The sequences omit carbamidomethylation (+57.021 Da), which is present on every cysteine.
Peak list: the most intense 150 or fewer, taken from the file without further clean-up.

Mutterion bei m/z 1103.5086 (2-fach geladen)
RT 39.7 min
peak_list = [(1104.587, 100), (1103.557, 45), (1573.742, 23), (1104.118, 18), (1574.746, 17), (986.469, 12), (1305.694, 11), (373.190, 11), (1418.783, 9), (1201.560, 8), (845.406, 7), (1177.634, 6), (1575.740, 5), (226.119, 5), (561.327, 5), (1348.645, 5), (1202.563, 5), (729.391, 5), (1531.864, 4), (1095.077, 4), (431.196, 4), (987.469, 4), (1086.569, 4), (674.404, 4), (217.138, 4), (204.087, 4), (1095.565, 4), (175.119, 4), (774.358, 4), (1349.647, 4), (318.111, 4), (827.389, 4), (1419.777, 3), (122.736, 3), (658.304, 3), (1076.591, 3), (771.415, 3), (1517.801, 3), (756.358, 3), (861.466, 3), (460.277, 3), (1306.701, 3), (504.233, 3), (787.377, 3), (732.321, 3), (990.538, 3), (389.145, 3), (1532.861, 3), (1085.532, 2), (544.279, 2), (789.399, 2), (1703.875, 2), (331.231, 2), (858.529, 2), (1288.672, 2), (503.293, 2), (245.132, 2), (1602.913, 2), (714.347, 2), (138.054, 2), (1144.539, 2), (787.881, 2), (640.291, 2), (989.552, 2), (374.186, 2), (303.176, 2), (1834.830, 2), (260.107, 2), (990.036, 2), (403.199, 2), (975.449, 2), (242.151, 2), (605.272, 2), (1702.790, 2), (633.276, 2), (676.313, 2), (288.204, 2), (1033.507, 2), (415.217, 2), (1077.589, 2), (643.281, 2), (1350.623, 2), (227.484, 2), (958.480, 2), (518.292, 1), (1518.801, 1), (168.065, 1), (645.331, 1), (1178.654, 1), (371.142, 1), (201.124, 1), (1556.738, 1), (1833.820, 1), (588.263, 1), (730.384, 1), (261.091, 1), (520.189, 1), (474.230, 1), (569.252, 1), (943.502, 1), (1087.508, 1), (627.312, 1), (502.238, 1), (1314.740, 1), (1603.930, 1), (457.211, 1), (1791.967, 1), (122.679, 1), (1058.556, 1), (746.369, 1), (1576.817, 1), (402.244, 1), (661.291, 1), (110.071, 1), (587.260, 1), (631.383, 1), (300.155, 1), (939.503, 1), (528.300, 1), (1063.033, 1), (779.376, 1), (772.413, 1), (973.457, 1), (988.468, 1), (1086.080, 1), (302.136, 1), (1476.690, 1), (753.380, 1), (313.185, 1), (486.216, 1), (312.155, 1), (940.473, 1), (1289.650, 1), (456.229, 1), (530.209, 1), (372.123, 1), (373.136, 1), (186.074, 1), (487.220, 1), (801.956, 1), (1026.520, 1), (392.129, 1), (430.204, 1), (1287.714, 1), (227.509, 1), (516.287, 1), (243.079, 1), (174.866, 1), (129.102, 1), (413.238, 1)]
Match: MIQMEPQFGGTPCPETVQR [high]
Chemical formula: C93H148N26O30S3; Precursor mass error: +0.4 ppm; Intensity explained: 25%; Backbone bonds with an ion: 15 of 18; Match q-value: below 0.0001; Protein match: Spondin-1 (SPON1, Q9GLX9); Protein positions: 694-712; Protein's organism: Bos taurus; Measured neutral mass: 2205.003 Da
Fragment ions:
m/z 175.119: y1
m/z 303.176: y2
m/z 402.244: y3
m/z 503.293: y4
m/z 729.391: y6
m/z 986.469: y8
m/z 1087.508: y9
m/z 1144.539: y10
m/z 1201.560: y11
m/z 1348.645: y12
m/z 1476.690: y13
m/z 1573.742: y14
m/z 787.377: y14++
m/z 1702.790: y15
m/z 1833.820: y16
m/z 245.132: b2
m/z 373.190: b3
m/z 504.233: b4
m/z 633.276: b5
m/z 1556.738: y14-NH3
m/z 486.216: b4-H2O
m/z 217.138: a2
m/z 787.881: y14++ isotope
m/z 987.469: y8 isotope
m/z 988.468: y8 2nd isotope
m/z 1202.563: y11 isotope
m/z 1349.647: y12 isotope
m/z 1574.746: y14 isotope
m/z 1575.740: y14 2nd isotope
m/z 1834.830: y16 isotope

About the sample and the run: Taxonomy: Bos taurus. Sample conditions: strain: Holstein; material: rumen epithelium. The peptides come from proteins digested with trypsin. Measured on Q Exactive HF (HCD).